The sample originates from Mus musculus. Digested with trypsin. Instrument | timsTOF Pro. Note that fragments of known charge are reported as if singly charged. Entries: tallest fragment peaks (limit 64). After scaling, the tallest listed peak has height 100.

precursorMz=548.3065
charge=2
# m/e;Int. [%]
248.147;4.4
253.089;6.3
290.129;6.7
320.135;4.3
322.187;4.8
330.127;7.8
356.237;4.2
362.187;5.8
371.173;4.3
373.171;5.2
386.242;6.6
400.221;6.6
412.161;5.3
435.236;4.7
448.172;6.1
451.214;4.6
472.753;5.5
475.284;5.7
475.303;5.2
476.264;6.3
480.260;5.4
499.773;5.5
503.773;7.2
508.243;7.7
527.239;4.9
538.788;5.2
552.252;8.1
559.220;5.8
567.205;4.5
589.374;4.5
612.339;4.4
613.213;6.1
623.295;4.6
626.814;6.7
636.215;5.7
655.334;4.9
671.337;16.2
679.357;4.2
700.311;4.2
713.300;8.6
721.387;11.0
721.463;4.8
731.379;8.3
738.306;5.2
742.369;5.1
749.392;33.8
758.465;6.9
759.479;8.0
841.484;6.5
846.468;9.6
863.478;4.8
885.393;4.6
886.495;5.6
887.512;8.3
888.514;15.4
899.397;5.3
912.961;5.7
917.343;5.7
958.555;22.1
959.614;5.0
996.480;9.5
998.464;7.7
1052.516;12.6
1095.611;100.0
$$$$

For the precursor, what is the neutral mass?
The value is 1094.598 Da, the product of (m/z − 1.00728) and 2.

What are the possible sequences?
HAEGILGALSK - 99%

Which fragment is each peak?
prec = 1095.611, b8 = 749.392, y10 = 958.555, y9 = 887.512, b8-H2O = 731.379, b5 = 508.243, y8 = 758.465, y5 = 475.284, b3-H2O = 320.135